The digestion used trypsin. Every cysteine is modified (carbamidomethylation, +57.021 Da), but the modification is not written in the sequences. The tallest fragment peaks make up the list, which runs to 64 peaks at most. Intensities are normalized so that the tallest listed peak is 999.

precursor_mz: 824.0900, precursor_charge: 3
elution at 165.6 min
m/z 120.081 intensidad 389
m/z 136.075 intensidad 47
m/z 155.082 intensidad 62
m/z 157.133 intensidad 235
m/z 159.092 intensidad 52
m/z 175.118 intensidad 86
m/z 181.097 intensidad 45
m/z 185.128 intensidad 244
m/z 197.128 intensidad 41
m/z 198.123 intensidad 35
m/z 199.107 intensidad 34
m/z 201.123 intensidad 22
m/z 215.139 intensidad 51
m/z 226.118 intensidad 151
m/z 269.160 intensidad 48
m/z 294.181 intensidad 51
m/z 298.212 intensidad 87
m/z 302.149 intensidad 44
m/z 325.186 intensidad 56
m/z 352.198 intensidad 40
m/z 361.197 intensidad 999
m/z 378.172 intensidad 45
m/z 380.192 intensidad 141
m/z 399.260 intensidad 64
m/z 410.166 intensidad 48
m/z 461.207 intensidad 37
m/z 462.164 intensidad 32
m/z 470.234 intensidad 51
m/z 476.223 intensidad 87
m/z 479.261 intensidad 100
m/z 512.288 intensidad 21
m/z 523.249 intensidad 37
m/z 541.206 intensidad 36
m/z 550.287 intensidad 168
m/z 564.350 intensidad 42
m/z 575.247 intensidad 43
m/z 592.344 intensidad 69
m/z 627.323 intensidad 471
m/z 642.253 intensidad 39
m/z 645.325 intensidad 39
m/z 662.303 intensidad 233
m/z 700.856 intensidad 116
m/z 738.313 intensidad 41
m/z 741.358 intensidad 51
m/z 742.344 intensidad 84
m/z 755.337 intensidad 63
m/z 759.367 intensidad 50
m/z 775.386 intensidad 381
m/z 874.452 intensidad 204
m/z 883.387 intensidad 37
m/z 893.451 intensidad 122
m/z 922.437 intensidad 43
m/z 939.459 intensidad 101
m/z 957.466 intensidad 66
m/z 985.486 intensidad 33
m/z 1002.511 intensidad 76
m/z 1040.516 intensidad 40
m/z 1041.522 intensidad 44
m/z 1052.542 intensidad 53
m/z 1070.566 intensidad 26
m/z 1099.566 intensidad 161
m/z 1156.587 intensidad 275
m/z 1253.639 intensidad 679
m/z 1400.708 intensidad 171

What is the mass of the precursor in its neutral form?
The value is 2469.248 Da, the product of (m/z − 1.00728) and 3.

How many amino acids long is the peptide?
It contains 21 residues.

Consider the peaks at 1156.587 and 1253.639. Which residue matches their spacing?
Gap: 97.052 | Match: proline (P) | Residue mass: 97.053

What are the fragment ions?
| m/z | ion |
|---|---|
| 361.197 | y2+ |
| 1253.639 | y10+ |
| 627.323 | y10++ |
| 120.081 | immonium F |
| 775.386 | y5+ |
| 1156.587 | y9+ |
| 185.128 | b2+ |
| 157.133 | a2+ |
| 662.303 | y4+ |
| 874.452 | y6+ |
| 1400.708 | y11+ |
| 550.287 | y8++ |
| 1099.566 | y8+ |
| 226.118 | internal PQ |
| 380.192 | internal PGPQ |
| 700.856 | y11++ |
| 939.459 | b9-H2O+ |
| 479.261 | internal PGPQV |
| 298.212 | b3+ |
| 476.223 | y3+ |
| 175.118 | y1+ |
| 742.344 | b7-NH3+ |
| 1002.511 | y7+ |
| 592.344 | internal PGPQVL |
| 957.466 | b9+ |
| 399.260 | b4+ |
| 155.082 | internal PG |
| 325.186 | internal PQV |
| 1052.542 | b10-H2O+ |
| 159.092 | immonium W |
| 741.358 | b7-H2O+ |
| 215.139 | internal LT |
| 759.367 | b7+ |
| 181.097 | internal PT-H2O |
| 302.149 | internal FPG |
| 197.128 | internal LT-H2O |
| 645.325 | b6+ |
| 461.207 | internal LTMD |
| 198.123 | internal PQ-CO |
| 199.107 | internal PT |
| 985.486 | y7-NH3+ |
| 462.164 | internal TMDN |
| 512.288 | b5-H2O+ |

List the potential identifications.
ALLTMDNPTIFPGPQVLWDWR
How sure: confident, 99%

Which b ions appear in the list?
b2, b3, b4, b6, b7 and b9.